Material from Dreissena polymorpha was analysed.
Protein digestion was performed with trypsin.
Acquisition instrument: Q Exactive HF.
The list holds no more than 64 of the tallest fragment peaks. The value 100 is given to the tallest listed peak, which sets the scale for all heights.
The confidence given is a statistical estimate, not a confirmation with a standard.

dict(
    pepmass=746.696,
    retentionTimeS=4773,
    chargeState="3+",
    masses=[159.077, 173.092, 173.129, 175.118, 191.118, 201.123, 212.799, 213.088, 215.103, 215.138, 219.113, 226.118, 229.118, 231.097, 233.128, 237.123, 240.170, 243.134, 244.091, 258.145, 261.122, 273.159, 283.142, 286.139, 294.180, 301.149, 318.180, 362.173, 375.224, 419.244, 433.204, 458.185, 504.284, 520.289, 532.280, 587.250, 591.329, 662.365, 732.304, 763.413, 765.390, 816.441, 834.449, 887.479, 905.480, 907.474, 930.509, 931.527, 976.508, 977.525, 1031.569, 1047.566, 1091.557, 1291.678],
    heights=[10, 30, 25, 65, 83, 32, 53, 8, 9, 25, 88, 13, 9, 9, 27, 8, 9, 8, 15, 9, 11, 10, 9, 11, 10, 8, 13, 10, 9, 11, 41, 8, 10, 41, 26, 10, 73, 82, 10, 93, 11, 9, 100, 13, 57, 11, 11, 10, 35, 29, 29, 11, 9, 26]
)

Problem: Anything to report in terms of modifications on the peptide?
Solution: No, none.

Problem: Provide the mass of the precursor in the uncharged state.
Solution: Subtract 1.00728 from the m/z and multiply the result by 3: 2237.066 Da.

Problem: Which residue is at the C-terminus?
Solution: Arginine, written R.

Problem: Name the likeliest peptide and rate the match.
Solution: AFVDVNEEGTEAAAATAATIMR [very high]

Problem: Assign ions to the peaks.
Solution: y1+ (175.118), y3+ (419.244), y4+ (520.289), y5+ (591.329), y6+ (662.365), y7+ (763.413), y8+ (834.449), y9+ (905.480), y10+ (976.508), y11+ (1047.566), b2+ (219.113), b3+ (318.180), b4+ (433.204), b5+ (532.280), y8-H2O+ (816.441), y9-H2O+ (887.479), a2+ (191.118), a5+ (504.284), int. GT (159.077), int. AT (173.092), int. TE-H2O (213.088), int. VD (215.103), int. TI (215.138), int. TE (231.097), int. NE (244.091), int. FVD (362.173), int. DVNE (458.185)